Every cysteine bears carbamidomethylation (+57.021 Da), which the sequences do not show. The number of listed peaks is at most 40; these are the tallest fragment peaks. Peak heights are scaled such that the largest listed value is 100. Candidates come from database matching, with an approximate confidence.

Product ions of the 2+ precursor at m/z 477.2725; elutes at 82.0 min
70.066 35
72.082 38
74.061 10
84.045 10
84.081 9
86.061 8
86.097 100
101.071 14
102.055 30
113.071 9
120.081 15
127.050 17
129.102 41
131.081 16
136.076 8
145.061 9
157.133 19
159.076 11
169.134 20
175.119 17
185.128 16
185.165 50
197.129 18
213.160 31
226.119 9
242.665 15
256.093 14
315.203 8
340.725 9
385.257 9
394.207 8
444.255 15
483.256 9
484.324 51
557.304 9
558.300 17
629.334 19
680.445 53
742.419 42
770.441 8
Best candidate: GSEPVPVIR 95%
Modified residues: none; Molecular formula: C42H72N12O13; Share of listed intensity explained: 61%; Neutral mass: 952.530 Da; Order not shown by the fragments: G1-S2, P4-V5, P6-I8
Annotated peaks:
70.066 → imm. P
72.082 → imm. V
84.045 → imm. E-H2O
86.097 → imm. L/I
102.055 → imm. E
127.050 → b2-H2O
145.061 → b2
169.134 → int PV-CO
175.119 → y1
185.165 → int VI-CO
197.129 → int PV
213.160 → int VI
242.665 → y4 2+
256.093 → b3-H2O
340.725 → y6 2+
484.324 → y4
680.445 → y6

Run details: Sample details: organism: Synechococcus; treatment: cyanophage infection. Proteolysis: trypsin. Instrument: Q Exactive, HCD.